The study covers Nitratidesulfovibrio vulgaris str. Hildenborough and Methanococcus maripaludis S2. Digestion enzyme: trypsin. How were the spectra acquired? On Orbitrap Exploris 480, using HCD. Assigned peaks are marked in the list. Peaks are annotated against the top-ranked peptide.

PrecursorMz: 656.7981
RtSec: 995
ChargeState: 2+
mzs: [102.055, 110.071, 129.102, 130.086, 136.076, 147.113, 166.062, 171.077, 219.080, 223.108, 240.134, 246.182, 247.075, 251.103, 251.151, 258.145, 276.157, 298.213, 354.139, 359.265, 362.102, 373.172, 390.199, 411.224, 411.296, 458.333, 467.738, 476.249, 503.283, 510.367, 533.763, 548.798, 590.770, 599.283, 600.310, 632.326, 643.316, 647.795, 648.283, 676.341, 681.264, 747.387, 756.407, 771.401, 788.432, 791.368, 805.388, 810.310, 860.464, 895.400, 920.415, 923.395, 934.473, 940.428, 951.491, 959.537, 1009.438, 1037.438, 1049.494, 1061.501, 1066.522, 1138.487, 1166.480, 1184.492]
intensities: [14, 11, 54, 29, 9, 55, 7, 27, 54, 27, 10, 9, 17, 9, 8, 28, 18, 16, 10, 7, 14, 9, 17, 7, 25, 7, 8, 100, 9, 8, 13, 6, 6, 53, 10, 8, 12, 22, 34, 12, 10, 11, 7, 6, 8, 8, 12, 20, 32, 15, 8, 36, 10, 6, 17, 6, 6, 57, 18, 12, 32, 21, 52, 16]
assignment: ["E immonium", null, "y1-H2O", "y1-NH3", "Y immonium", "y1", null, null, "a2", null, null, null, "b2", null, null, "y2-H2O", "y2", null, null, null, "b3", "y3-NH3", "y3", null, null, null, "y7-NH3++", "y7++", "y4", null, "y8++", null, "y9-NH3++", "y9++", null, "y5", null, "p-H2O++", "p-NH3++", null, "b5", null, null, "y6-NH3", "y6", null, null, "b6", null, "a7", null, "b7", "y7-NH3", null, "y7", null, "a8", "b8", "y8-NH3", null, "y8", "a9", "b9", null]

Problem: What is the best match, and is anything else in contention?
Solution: DMDYRELNEK
P(correct): 0.99

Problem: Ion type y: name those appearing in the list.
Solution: y1, y2, y3, y4, y5, y6, y7, y8 and y9.

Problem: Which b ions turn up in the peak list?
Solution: b2, b3, b5, b6, b7, b8 and b9.

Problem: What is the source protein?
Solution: Glutamate synthase large subunit archaeal subunit 3 (MMP0082, Q6M136, Methanococcus maripaludis), residues 17 to 26.